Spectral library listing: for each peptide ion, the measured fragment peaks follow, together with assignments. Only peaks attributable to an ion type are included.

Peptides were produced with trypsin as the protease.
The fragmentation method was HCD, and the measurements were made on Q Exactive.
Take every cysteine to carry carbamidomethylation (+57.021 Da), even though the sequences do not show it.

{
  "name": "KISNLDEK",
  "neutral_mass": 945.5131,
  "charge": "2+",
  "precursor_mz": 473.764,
  "peak_list": [[101.11,6,"a1"],[102.06,3,"Imm-E"],[129.10,100,"y1-H2O"],[130.09,13,"y1-NH3"],[147.11,22,"y1"],[200.14,11,"int NL-CO"],[202.08,9,"int SN"],[214.19,3,"a2"],[224.18,3,"b2-H2O"],[225.16,3,"b2-NH3"],[228.13,21,"int NL"],[229.12,2,"int LD"],[242.19,4,"b2"],[245.08,2,"int DE"],[258.14,31,"y2-H2O"],[276.16,25,"y2"],[297.16,1,"int ISN-H2O"],[315.17,7,"int ISN"],[329.22,2,"b3"],[343.16,2,"int NLD"],[373.17,2,"y3-H2O"],[391.18,10,"y3"],[426.23,3,"b4-NH3"],[430.19,8,"int SNLD"],[443.26,2,"b4"],[465.25,6,"precursor-NH3^2"],[486.26,2,"y4-H2O"],[504.26,6,"y4"],[539.32,2,"b5-NH3"],[618.31,5,"y5"],[654.35,5,"b6-NH3"],[671.37,15,"b6"],[687.33,3,"y6-H2O"],[705.34,57,"y6"],[783.40,2,"b7-NH3"],[800.42,4,"b7"],[818.43,30,"y7"]]
}
Confidence: near certain

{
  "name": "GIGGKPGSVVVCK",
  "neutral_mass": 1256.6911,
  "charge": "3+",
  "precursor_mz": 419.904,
  "peak_list": [[129.10,100,"y1-H2O"],[130.09,4,"y1-NH3"],[133.04,4,"Imm-C(cam)"],[143.12,97,"a2"],[147.11,7,"y1"],[155.08,2,"int PG"],[171.11,10,"b2"],[186.12,11,"int GK"],[242.11,3,"int PGS"],[243.15,4,"int GGK"],[260.11,2,"int VC"],[289.13,2,"y2-H2O"],[307.14,16,"y2"],[340.20,2,"int GGKP"],[341.18,8,"int PGSV"],[406.21,11,"y3"],[423.23,8,"y8^2"],[440.25,12,"int PGSVV"],[487.28,3,"y9^2"],[505.28,8,"y4"],[539.32,7,"int PGSVVV"],[544.30,7,"y11^2"],[691.37,2,"y6"],[748.41,7,"y7"],[827.44,2,"y8-H2O"],[845.46,48,"y8"]]
}
Confidence: near certain

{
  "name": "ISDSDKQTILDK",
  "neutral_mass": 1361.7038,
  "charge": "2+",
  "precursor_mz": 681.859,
  "peak_list": [[129.10,53,"y1-H2O"],[130.09,35,"y1-NH3"],[147.11,54,"y1"],[173.13,27,"a2"],[175.07,5,"int SD-CO"],[201.12,26,"b2"],[203.07,12,"int SD"],[244.13,13,"y2-H2O"],[245.11,5,"y2-NH3"],[262.14,81,"y2"],[290.10,5,"int SDS"],[298.14,6,"b3-H2O"],[316.15,7,"b3"],[375.22,43,"y3"],[405.12,8,"int SDSD"],[423.26,5,"y7^2"],[488.31,8,"y4"],[518.21,8,"b5"],[524.29,29,"y9^2"],[572.79,6,"y10-H2O^2"],[581.80,24,"y10^2"],[589.36,18,"y5"],[616.32,10,"y11-H2O^2"],[625.32,100,"y11^2"],[646.30,7,"b6"],[672.86,11,"precursor-H2O^2"],[673.35,13,"precursor-NH3^2"],[699.40,8,"y6-H2O"],[700.39,10,"y6-NH3"],[717.41,18,"y6"],[756.35,4,"b7-H2O"],[774.37,13,"b7"],[845.51,21,"y7"],[857.40,15,"b8-H2O"],[875.41,32,"b8"],[970.48,15,"b9-H2O"],[988.50,27,"b9"],[1047.57,24,"y9"],[1101.59,6,"b10"],[1144.59,4,"y10-H2O"],[1162.60,32,"y10"],[1231.62,5,"y11-H2O"],[1249.63,34,"y11"]]
}
Confidence: near certain